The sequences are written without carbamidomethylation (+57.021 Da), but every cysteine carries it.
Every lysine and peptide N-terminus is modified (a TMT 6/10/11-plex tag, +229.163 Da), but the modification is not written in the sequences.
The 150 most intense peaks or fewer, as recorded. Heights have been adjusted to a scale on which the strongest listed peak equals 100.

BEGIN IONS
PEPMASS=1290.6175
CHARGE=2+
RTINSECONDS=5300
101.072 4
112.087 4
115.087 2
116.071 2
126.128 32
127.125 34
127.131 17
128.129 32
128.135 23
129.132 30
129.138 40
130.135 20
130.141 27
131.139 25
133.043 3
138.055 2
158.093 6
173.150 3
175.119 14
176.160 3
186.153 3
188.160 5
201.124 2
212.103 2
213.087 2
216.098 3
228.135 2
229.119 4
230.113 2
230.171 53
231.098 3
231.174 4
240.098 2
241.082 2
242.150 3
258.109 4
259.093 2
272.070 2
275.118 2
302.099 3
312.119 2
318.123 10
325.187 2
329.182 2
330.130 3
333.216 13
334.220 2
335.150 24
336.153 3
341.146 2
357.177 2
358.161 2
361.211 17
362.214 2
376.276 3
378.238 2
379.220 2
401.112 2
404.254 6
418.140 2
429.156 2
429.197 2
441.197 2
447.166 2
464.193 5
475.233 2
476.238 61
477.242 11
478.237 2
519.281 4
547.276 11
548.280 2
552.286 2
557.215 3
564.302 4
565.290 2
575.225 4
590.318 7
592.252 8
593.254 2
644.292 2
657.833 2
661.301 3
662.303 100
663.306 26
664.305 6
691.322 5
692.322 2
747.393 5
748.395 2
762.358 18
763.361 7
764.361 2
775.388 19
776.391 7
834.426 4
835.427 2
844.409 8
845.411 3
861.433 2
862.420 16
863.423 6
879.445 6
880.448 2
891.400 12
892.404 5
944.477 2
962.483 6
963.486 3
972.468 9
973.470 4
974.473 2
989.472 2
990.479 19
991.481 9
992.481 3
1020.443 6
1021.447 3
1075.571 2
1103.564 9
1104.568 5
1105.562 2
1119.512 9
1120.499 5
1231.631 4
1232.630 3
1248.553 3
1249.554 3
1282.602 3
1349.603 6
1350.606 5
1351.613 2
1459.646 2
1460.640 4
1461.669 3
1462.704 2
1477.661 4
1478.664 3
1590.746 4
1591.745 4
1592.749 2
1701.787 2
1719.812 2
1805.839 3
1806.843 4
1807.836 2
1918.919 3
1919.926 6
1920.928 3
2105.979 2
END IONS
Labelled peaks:
m/z 175.119: y1+ +R
m/z 335.150: y2+ +C
m/z 464.193: y3+ +E
m/z 592.252: y4+ +Q
m/z 691.322: y5+ +V
m/z 762.358: y6+ +A
m/z 891.400: y7+ +E
m/z 1020.443: y8+ +E
m/z 1119.512: y9+ +V
m/z 1248.553: y10+ +E
m/z 1349.603: y11+ +T
m/z 1477.661: y12+ +Q
m/z 1590.746: y13+ +L
m/z 1805.839: y15+ +SQ
m/z 1918.919: y16+ +L
m/z 361.211: b1+ +M
m/z 476.238: b2+ +D
m/z 547.276: b3+ +A
m/z 662.303: b4+ +D
m/z 775.388: b5+ +L
m/z 862.420: b6+ +S
m/z 990.479: b7+ +Q
m/z 1103.564: b8+ +L
m/z 1231.631: b9+ +Q
m/z 158.093: y1-NH3+
m/z 318.123: y2-NH3+
m/z 447.166: y3-NH3+
m/z 575.225: y4-NH3+
m/z 1459.646: y12-H2O+
m/z 1460.640: y12-NH3+
m/z 1701.787: y14-NH3+
m/z 644.292: b4-H2O+
m/z 844.409: b6-H2O+
m/z 972.468: b7-H2O+
m/z 333.216: a1+
m/z 519.281: a3+
m/z 747.393: a5+
m/z 834.426: a6+
m/z 962.483: a7+
m/z 1075.571: a8+
m/z 201.124: int LS
m/z 212.103: int QT-H2O
m/z 213.087: int TE-H2O
m/z 216.098: int SQ
m/z 228.135: int VQ
m/z 229.119: int DL
m/z 230.113: int QT
m/z 231.098: int TE
m/z 240.098: int QE-H2O
m/z 241.082: int EE-H2O
m/z 242.150: int QL
m/z 258.109: int QE
m/z 259.093: int EE
m/z 302.099: int DAD
m/z 312.119: int EEA-H2O
m/z 329.182: int LSQ
m/z 330.130: int EEA
m/z 357.177: int VQE
m/z 358.161: int EVE
m/z 418.140: int QEC
m/z 429.197: int VEEA
m/z 101.072: immonium Q
m/z 112.087: immonium R-NH3
m/z 133.043: immonium C(cam)
m/z 230.171: cleaved tag
m/z 126.128: reporter
m/z 127.125: reporter
m/z 127.131: reporter
m/z 128.129: reporter
m/z 128.135: reporter
m/z 129.132: reporter
m/z 129.138: reporter
m/z 130.135: reporter
m/z 130.141: reporter
m/z 131.139: reporter
m/z 231.174: cleaved tag M+1
m/z 334.220: a1+ M+1
m/z 336.153: y2+ M+1
m/z 362.214: b1+ M+1
m/z 477.242: b2+ M+1
m/z 548.280: b3+ M+1
m/z 593.254: y4+ M+1
m/z 663.306: b4+ M+1
m/z 664.305: b4+ M+2
m/z 692.322: y5+ M+1
m/z 748.395: a5+ M+1
m/z 763.361: y6+ M+1
m/z 764.361: y6+ M+2
m/z 776.391: b5+ M+1
m/z 835.427: a6+ M+1
m/z 845.411: b6-H2O+ M+1
m/z 863.423: b6+ M+1
m/z 892.404: y7+ M+1
m/z 963.486: a7+ M+1
m/z 973.470: b7-H2O+ M+1
m/z 974.473: b7-H2O+ M+2
m/z 991.481: b7+ M+1
m/z 992.481: b7+ M+2
m/z 1021.447: y8+ M+1
m/z 1104.568: b8+ M+1
m/z 1105.562: b8+ M+2
m/z 1232.630: b9+ M+1
m/z 1249.554: y10+ M+1
m/z 1350.606: y11+ M+1
m/z 1351.613: y11+ M+2
m/z 1478.664: y12+ M+1
m/z 1591.745: y13+ M+1
m/z 1592.749: y13+ M+2
m/z 1806.843: y15+ M+1
m/z 1807.836: y15+ M+2
m/z 1919.926: y16+ M+1
m/z 1920.928: y16+ M+2
Interpretation: MDADLSQLQTEVEEAVQECR
Assignment confidence: high
Also possible: n/a
Elemental formula: C102[13C]4H175N28[15N]O41S2
Precursor mass error: +6.1 ppm
Explained intensity: 91%
Protein match: Myosin-7 (Myh7, Q91Z83)
Species: Mus musculus
Order not fixed by the main ion series: none

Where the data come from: Sample: Mus musculus. Sample details: material: skeletal muscle. Protease for the digest: trypsin. Instrument: Q Exactive HF.